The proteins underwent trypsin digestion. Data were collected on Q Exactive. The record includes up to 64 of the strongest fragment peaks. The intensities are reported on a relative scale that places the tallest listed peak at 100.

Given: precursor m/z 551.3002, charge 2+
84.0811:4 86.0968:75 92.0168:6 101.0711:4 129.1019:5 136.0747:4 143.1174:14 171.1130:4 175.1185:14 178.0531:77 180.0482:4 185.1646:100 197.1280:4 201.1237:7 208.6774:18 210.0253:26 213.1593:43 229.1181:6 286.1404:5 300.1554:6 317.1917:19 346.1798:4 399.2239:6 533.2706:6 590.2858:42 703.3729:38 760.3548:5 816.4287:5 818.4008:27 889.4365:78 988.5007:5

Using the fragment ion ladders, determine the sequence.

With m/z 551.3002 and charge 2+, the precursor has a neutral mass of 1100.586 Da.

y ladder from the C-terminus, baseline water + proton = 19.018:
y1 175.1185: +156.1007 = R
y3 317.1917: +142.0732 = maybe A + A
y5 533.2706: +216.0789 = maybe D + T, or E + S; order not shown
y6 590.2858: +57.0152 = G
y7 703.3729: +113.0871 = L/I
y8 818.4008: +115.0279 = D
y9 889.4365: +71.0357 = A
y10 988.5007: +99.0642 = V
Last y -> MH+ (whole peptide): 113.09 = L/I

b series, N-terminal end first, starting from the mass of a proton (1.007):
b2 213.1593: +212.1520 = maybe L/I + V; order not shown
b ion 399.2239: +186.0646 = maybe W, or A + D, or E + G; order not shown

Combined: LVADLG<gap 216.0789><gap 142.0732>R. These steps give only the mass of each gap. Read L as L or I.

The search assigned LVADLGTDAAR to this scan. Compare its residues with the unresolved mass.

TD accounts for the 216.0789 gap (calc. 216.075).
AA accounts for the 142.0732 gap (calc. 142.074).
Total: 1100.583 Da calculated, 1100.586 Da from the precursor.

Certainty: 99%
Fragment assignments:
* 185.1646 = a2
* 889.4365 = y9
* 86.0968 = L/I immonium
* 213.1593 = b2
* 590.2858 = y6
* 703.3729 = y7
* 818.4008 = y8
* 317.1917 = y3
* 143.1174 = int. VA-CO
* 175.1185 = y1
* 201.1237 = int. DL-CO
* 399.2239 = b4
* 300.1554 = int. ADL
* 229.1181 = int. DL
* 533.2706 = y5
* 286.1404 = int. VAD
* 988.5007 = y10
* 171.1130 = int. VA